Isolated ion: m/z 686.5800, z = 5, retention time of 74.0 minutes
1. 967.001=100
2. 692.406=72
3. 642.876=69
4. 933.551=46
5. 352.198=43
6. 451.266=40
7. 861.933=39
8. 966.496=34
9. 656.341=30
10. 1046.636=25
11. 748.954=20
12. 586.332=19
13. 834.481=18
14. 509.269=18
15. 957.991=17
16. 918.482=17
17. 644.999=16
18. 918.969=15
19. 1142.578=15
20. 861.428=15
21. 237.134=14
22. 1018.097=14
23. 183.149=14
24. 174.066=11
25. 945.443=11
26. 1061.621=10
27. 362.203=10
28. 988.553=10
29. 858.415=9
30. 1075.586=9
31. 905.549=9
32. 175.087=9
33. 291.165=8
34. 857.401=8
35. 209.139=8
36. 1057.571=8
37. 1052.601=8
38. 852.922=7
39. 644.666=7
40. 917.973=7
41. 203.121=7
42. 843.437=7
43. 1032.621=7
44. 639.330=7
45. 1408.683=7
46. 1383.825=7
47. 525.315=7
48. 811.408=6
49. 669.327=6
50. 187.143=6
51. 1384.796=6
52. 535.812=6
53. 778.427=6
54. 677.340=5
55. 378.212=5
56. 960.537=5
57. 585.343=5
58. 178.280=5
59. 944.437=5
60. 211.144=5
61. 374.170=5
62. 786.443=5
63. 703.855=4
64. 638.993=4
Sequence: TIHVPAGRPIELVIPITGRPPPTASW[Oxidation]FFAGSK, 85%
Monoisotopic mass: 3427.8769 Da
Precursor error: -3.9 ppm
Matched intensity: 62%
Bond coverage: 16 of 31
Source protein: Titin (Ttn, A2ASS6)
Residues: 31536-31567
Organism: Mus musculus
Observed mass: 3427.864 Da
Order not fixed by the main ion series: T1-H3, P5-E11, G18-R19, P20-A24, G30-K32
Explained peaks:
183.15: internal PI-CO
187.14: a2
209.14: internal HV-CO
211.14: internal PI
237.13: internal HV
291.17: y3
352.20: b3
362.20: y4
451.27: b4
509.27: y5
525.32: internal PITGR
586.33: b11++
642.88: b12++
645.00: y18+++
656.34: y6
692.41: b13++
748.95: b14++
811.41: y15++
852.92: y16-H2O++
858.42: y7
861.93: y16++
918.48: y17++
945.44: y8
957.99: y18-H2O++
967.00: y18++
1383.83: b13
1408.68: y13

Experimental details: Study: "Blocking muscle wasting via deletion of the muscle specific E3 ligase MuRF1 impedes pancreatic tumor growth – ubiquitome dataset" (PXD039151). The sample is from Mus musculus. Sample details: material: tibialis anterior muscle (pooled); extract: diGly (K-ε-GG) ubiquitin remnant peptide enrichment. Proteins were proteolysed with trypsin. Note that the data were acquired on Orbitrap Fusion Lumos with HCD fragmentation.